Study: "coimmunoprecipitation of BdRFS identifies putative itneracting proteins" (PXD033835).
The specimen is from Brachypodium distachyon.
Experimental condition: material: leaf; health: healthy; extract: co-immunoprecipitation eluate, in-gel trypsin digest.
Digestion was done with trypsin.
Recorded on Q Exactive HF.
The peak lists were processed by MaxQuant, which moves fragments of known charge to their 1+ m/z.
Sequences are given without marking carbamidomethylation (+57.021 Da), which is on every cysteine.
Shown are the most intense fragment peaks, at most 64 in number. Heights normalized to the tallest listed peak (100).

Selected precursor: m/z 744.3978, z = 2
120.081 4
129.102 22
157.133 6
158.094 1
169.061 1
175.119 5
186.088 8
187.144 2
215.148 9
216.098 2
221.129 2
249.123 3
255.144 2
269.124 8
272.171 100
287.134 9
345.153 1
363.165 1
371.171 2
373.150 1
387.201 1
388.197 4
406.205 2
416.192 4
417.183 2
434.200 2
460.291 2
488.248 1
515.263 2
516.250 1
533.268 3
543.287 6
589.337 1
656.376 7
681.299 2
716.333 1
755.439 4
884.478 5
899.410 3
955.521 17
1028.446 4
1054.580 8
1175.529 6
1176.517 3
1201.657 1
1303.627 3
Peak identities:
| m/z | ion |
|---|---|
| 175.119 | y1+ |
| 272.171 | y2+ |
| 387.201 | y3+ |
| 543.287 | y5+ |
| 656.376 | y6+ |
| 755.439 | y7+ |
| 884.478 | y8+ |
| 955.521 | y9+ |
| 1054.580 | y10+ |
| 1201.657 | y11+ |
| 186.088 | b2+ |
| 287.134 | b3+ |
| 434.200 | b4+ |
| 533.268 | b5+ |
| 255.144 | y2-NH3+ |
| 169.061 | b2-NH3+ |
| 269.124 | b3-H2O+ |
| 416.192 | b4-H2O+ |
| 417.183 | b4-NH3+ |
| 515.263 | b5-H2O+ |
| 516.250 | b5-NH3+ |
| 716.333 | b7-NH3+ |
| 158.094 | a2+ |
| 406.205 | a4+ |
| 216.098 | internal-NT |
| 221.129 | internal-TF-CO |
| 249.123 | internal-TF |
| 345.153 | internal-NTF-H2O |
| 363.165 | internal-NTF |
| 120.081 | immonium F |
Suggested sequence: ANTFVAEVLGVDPR - 99%
Molecular formula: C66H106N18O21
Precursor error: +2.1 ppm
Matched intensity: 75%
Cleavages seen: 11 of 13
Source protein: Malate dehydrogenase (LOC100841882, A0A0Q3GPP4)
Measured neutral mass: 1486.781 Da